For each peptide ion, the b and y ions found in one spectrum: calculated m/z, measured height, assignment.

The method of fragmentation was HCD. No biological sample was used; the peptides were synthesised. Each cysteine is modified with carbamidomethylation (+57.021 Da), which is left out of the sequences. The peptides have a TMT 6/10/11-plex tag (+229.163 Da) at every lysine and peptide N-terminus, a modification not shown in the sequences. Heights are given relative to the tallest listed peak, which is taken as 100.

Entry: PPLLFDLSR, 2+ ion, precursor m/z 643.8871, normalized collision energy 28
> 175.119   20 <y1>
> 262.151   3 <y2>
> 327.223   3 <b1>
> 375.235   100 <y3>
> 490.262   3 <y4>
> 537.360   6 <b3>
> 637.330   2 <y5>
> 650.444   12 <b4>
> 750.414   4 <y6>
> 797.512   4 <b5>
> 863.499   2 <y7>
> 912.539   54 <b6>
> 960.551   13 <y8>
> 1025.623   4 <b7>
> 1112.655   6 <b8>

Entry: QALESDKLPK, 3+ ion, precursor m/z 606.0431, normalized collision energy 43
> 237.168   1 <y2++>
> 358.229   52 <b1>
> 376.276   20 <y1>
> 429.266   30 <b2>
> 472.339   45 <y4++>
> 473.328   100 <y2>
> 529.852   2 <y5++>
> 542.350   14 <b3>
> 573.368   8 <y6++>
> 586.413   9 <y3>
> 615.858   13 <b7++>
> 637.890   3 <y7++>
> 671.393   12 <b4>
> 672.400   10 <b8++>
> 694.432   4 <y8++>
> 729.950   10 <y9++>
> 758.425   3 <b5>
> 873.452   23 <b6>
> 943.670   1 <y4>
> 1230.709   1 <b7>

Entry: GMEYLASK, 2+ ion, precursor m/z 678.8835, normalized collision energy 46
> 287.192   45 <b1>
> 376.276   19 <y1>
> 418.232   35 <b2>
> 463.308   24 <y2>
> 534.345   20 <y3>
> 547.275   100 <b3>
> 647.429   9 <y4>
> 710.338   54 <b4>
> 810.492   4 <y5>
> 823.422   20 <b5>
> 894.459   6 <b6>
> 939.535   1 <y6>
> 981.491   1 <b7>

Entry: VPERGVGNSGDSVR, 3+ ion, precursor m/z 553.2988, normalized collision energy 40
> 175.119   71 <y1>
> 274.187   5 <y2>
> 329.239   56 <b1>
> 356.221   11 <b4++>
> 361.219   78 <y3>
> 384.732   3 <b5++>
> 426.291   1 <b2>
> 434.266   2 <b6++>
> 462.777   3 <b7++>
> 476.246   5 <y4>
> 519.798   10 <b8++>
> 533.268   11 <y5>
> 552.281   12 <y11++>
> 555.334   15 <b3>
> 563.314   5 <b9++>
> 591.825   9 <b10++>
> 649.339   100 <b11++>
> 665.329   43 <y13++>
> 692.855   30 <b12++>
> 734.343   9 <y7>
> 742.389   13 <b13++>
> 791.364   40 <y8>
> 890.433   6 <y9>
> 947.454   23 <y10>
> 1297.670   3 <b11>
> 1384.702   1 <b12>

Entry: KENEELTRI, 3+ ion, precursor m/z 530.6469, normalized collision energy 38
> 132.102   7 <y1>
> 288.203   3 <y2>
> 294.218   12 <b1++>
> 358.739   31 <b2++>
> 389.251   12 <y3>
> 415.760   17 <b3++>
> 480.282   41 <b4++>
> 502.335   18 <y4>
> 544.803   100 <b5++>
> 601.345   46 <b6++>
> 631.377   11 <y5>
> 651.869   30 <b7++>
> 760.420   5 <y6>
> 874.463   7 <y7>
> 1003.505   5 <y8>

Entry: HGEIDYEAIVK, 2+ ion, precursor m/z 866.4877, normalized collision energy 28
> 367.229   68 <b1>
> 376.276   100 <y1>
> 424.251   11 <b2>
> 475.344   64 <y2>
> 537.259   8 <b7++>
> 553.293   49 <b3>
> 572.777   18 <b8++>
> 588.428   15 <y3>
> 659.465   38 <y4>
> 666.377   32 <b4>
> 781.404   93 <b5>
> 788.508   8 <y5>
> 944.468   16 <b6>
> 951.571   86 <y6>
> 1066.598   34 <y7>
> 1073.510   26 <b7>
> 1144.547   28 <b8>
> 1179.682   26 <y8>
> 1257.631   35 <b9>
> 1308.725   8 <y9>
> 1356.700   30 <b10>
> 1365.746   53 <y10>

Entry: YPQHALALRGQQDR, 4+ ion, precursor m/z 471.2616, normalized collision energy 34
> 175.119   23 <y1>
> 378.206   27 <b4++>
> 380.196   1 <y6++>
> 393.234   43 <b1>
> 413.724   13 <b5++>
> 418.204   2 <y3>
> 422.234   19 <y11+++>
> 436.738   3 <y7++>
> 470.266   4 <b6++>
> 472.257   38 <y8++>
> 490.286   5 <b2>
> 497.271   5 <y13+++>
> 505.785   4 <b7++>
> 528.799   76 <y9++>
> 564.318   100 <y10++>
> 569.976   1 <b13+++>
> 603.284   7 <y5>
> 618.345   57 <b3>
> 632.847   27 <y11++>
> 696.876   2 <y12++>
> 745.403   2 <y13++>

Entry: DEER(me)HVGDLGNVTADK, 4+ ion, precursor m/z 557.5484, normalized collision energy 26
> 281.674   3 <y3++>
> 332.197   9 <y4++>
> 376.276   14 <y1>
> 381.732   2 <y5++>
> 451.232   3 <b10+++>
> 474.240   2 <b2>
> 489.246   36 <b11+++>
> 491.303   44 <y2>
> 505.267   1 <b6++>
> 522.269   12 <b12+++>
> 555.951   27 <b13+++>
> 562.340   51 <y3>
> 579.630   1 <b14+++>
> 591.291   7 <b8++>
> 647.833   4 <b9++>
> 663.387   35 <y4>
> 676.344   13 <b10++>
> 733.365   100 <b11++>
> 762.456   1 <y5>
> 782.899   33 <b12++>
> 833.423   3 <b13++>